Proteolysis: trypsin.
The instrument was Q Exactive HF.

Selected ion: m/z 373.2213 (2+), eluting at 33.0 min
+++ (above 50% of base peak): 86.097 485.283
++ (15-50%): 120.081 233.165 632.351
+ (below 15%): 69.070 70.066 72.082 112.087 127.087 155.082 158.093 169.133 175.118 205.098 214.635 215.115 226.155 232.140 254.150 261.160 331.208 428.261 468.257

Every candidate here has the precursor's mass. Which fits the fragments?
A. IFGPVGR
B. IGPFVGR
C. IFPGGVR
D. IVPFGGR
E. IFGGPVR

Best fit: A

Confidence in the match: confident
Peak labels: 175.118 y1 | 232.140 y2 | 331.208 y3 | 428.261 y4 | 214.635 y4++ | 485.283 y5 | 632.351 y6 | 261.160 b2 | 158.093 y1-NH3 | 215.115 y2-NH3 | 468.257 y5-NH3 | 233.165 a2 | 127.087 internal-GP-CO | 155.082 internal-GP | 205.098 internal-FG | 254.150 internal-GPV | 70.066 P immonium | 72.082 V immonium | 86.097 L/I immonium | 112.087 R-NH3 immonium | 120.081 F immonium